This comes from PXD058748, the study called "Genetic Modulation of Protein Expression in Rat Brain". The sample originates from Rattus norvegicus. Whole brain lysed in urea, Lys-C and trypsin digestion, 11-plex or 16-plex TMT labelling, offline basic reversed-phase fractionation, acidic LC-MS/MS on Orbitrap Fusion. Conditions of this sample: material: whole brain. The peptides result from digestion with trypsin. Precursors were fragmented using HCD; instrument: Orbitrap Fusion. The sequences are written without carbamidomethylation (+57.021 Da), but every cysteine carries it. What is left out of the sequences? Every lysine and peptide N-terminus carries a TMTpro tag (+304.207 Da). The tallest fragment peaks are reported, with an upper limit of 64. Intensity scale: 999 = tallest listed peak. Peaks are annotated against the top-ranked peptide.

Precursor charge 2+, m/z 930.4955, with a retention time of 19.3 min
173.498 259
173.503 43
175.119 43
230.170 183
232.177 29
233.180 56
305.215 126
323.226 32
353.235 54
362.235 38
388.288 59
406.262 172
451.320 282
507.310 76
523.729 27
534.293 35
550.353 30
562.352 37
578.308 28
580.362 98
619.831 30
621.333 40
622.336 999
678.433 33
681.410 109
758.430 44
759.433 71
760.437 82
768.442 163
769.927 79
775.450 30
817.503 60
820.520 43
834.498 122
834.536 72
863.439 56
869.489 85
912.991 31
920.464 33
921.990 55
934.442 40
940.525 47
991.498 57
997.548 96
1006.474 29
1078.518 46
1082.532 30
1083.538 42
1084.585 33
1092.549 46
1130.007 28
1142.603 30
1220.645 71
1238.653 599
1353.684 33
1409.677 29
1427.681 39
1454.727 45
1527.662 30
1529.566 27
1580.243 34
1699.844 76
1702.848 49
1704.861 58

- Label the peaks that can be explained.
  451.320,y1 +K
580.362,y2 +E
681.410,y3 +T
768.442,y4 +S
869.489,y5 +T
940.525,y6 +A
997.548,y7 +G
1084.585,y8 +S
1238.653,y10 +PG
619.831,y10^2
1353.684,y11 +D
1454.727,y12 +T
406.262,b1 +T
507.310,b2 +T
622.336,b3 +D
863.439,b6 +PGS
920.464,b7 +G
991.498,b8 +A
1092.549,b9 +T
1409.677,b12 +STE
562.352,y2-H2O
1220.645,y10-H2O
921.990,prec-NH3^2
305.215,whole tag

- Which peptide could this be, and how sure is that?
  #1 TTDPGSGATSTEK (high)

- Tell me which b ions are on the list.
  b1, b2, b3, b6, b7, b8, b9 and b12.

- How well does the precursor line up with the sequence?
  Against the calculated m/z of 930.4957, the error is -0.3 ppm.